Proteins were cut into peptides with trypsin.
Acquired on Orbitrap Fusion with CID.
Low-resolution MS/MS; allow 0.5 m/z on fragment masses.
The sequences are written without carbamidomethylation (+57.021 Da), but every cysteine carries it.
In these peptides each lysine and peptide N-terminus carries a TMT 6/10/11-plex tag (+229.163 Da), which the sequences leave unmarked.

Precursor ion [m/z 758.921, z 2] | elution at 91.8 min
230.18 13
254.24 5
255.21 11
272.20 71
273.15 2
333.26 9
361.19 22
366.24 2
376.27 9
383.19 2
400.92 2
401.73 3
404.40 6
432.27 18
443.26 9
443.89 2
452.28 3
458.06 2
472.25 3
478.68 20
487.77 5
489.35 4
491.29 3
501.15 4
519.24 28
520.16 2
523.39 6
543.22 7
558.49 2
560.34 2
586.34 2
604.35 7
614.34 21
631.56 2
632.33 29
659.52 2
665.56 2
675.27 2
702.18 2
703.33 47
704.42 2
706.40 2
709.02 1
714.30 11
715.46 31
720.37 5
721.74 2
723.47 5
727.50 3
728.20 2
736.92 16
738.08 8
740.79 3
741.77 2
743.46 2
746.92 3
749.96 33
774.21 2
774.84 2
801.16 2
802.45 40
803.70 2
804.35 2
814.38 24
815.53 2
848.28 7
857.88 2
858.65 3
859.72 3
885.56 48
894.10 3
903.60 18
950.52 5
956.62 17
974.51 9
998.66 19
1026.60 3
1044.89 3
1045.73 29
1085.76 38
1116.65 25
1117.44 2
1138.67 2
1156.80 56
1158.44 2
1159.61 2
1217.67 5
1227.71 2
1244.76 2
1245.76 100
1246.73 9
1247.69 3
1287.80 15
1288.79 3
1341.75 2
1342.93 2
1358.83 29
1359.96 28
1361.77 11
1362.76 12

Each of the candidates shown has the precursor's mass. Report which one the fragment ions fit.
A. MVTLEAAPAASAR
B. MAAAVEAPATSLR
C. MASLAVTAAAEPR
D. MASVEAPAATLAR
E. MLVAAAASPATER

(C)
Match counts for b and y ions: 9 for A, 9 for B, 24 for C, 10 for D and 9 for E.

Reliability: confident
Fragment annotation: 254.24: y2-H2O; 255.21: y2-NH3; 272.20: y2; 333.26: a1; 361.19: b1; 404.40: a2; 432.27: b2; 443.26: y9++; 472.25: y4; 491.29: a3; 501.15: b3-H2O; 519.24: b3; 520.16: b3 13C; 543.22: y5; 604.35: a4; 614.34: y6 or b4-H2O; 632.33: b4; 703.33: b5; 704.42: b5 13C; 715.46: y7; 749.96: p-H2O++; 802.45: b6; 814.38: y8; 815.53: y8 13C; 885.56: y9; 903.60: b7; 956.62: b8-H2O; 974.51: b8; 998.66: y10; 1045.73: b9; 1085.76: y11; 1116.65: b10; 1156.80: y12; 1217.67: a11; 1245.76: b11; 1246.73: b11 13C